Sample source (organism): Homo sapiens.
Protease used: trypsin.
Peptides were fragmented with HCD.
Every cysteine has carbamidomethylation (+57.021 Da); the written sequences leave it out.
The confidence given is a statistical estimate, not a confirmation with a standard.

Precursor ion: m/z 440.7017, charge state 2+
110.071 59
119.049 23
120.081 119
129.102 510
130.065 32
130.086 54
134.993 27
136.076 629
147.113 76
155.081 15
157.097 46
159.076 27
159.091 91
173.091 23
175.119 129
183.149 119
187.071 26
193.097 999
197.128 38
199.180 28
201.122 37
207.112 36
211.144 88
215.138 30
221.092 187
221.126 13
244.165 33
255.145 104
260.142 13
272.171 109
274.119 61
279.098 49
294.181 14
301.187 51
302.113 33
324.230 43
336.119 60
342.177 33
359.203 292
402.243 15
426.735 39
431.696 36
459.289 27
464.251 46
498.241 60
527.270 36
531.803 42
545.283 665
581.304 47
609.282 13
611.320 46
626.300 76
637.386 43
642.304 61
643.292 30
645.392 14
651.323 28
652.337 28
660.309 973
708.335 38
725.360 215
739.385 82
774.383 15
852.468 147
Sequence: GYDWSPR (almost certain)
Mods: none | Molecular formula: C40H53N11O12 | Explained intensity: 63% | From protein: Carbohydrate sulfotransferase 12 (CHST12, Q9NRB3) | Position in protein: 103-109 | Measured neutral mass: 879.389 Da | Residues whose order the peaks leave open: G1-Y2
Peak labels: 193.097: a2, 660.309: y5, 545.283: y4, 136.076: immonium Y, 359.203: y3, 221.092: b2, 175.119: y1, 272.171: y2, 255.145: y2-NH3, 159.091: immonium W, 274.119: internal WS, 642.304: y5-H2O, 336.119: b3, 279.098: internal YD, 431.696: precursor-H2O++, 527.270: y4-H2O, 302.113: internal DW, 342.177: y3-NH3